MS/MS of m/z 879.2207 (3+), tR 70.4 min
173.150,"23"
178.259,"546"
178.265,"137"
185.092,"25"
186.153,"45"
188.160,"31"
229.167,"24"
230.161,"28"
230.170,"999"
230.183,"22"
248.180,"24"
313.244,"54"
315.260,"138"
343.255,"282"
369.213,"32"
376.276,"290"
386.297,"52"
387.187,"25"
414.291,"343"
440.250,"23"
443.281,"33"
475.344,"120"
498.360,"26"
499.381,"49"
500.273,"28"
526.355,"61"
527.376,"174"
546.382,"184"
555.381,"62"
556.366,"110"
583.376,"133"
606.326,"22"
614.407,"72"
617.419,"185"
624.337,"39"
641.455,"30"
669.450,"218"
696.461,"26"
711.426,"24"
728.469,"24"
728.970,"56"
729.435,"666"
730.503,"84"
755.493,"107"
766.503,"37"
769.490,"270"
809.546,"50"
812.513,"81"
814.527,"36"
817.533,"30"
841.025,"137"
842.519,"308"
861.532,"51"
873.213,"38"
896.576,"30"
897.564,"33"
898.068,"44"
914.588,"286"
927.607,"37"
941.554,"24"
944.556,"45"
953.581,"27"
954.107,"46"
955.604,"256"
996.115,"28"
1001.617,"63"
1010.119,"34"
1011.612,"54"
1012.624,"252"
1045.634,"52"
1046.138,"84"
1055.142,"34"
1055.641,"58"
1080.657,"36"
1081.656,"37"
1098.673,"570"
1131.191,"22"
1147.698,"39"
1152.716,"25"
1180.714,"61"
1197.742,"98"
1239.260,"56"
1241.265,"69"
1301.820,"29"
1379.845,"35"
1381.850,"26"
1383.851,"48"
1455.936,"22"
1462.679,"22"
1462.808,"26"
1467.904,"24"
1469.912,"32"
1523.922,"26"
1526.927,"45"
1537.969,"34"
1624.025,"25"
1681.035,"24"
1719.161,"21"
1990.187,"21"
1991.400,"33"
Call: [TMT6plex]-LALSDLLGPAK[TMT6plex]PSPSLAAVK[TMT6plex]
Chance of being right: 0.99
Modified residues: a TMT 6/10/11-plex tag on the N-terminus, a TMT 6/10/11-plex tag on K11 and a TMT 6/10/11-plex tag on K20 | Chemical formula: C113[13C]12H214N25[15N]3O32 | Precursor error: +4.2 ppm | Share of listed intensity explained: 73% | Cleavages seen: 18 of 19 | Precursor neutral mass: 2634.640 Da
Identified fragments:
  230.17 whole tag
  729.44 b5
  1098.67 y9
  414.29 b2
  842.52 b6
  376.28 y1
  914.59 y7
  343.26 b1
  769.49 b11 2+
  955.60 b7
  1012.62 b8
  617.42 y4
  546.38 y3
  527.38 b3
  315.26 a1
  841.03 y13 2+
  583.38 internal GPAK[TMT6plex]
  475.34 y2
  1046.14 y17-H2O 2+
  730.50 y5
  812.51 y12 2+
  614.41 b4
  1001.62 y8
  1180.71 b10
  526.36 internal PAK[TMT6plex]
  1055.64 y17 2+ 13C
  1045.63 b17 2+
  386.30 a2
  861.53 b13 2+
  499.38 a3
  954.11 y15 2+
  898.07 y14 2+ 13C
  873.21 parent-H2O 3+
  1081.66 y9-NH3
  927.61 a7
  1080.66 y9-H2O
  814.53 a6
  1010.12 b16 2+
  1537.97 b11
  1055.14 y17 2+
  897.56 y14 2+
  369.21 internal PSLA
  896.58 y7-H2O
  817.53 y6
  953.58 b15 2+
  185.09 internal PS
  1152.72 a10
  1624.03 y12
  387.19 internal ALSD
  728.47 y10 2+
  1681.04 y13
  711.43 b5-H2O
  440.25 internal PSLAA
  1455.94 y10

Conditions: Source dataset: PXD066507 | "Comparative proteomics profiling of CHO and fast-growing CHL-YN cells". The sample was sourced from Cricetulus griseus. Proteins were proteolysed with trypsin. Fragmentation was carried out by HCD, with Orbitrap Fusion Lumos as the instrument.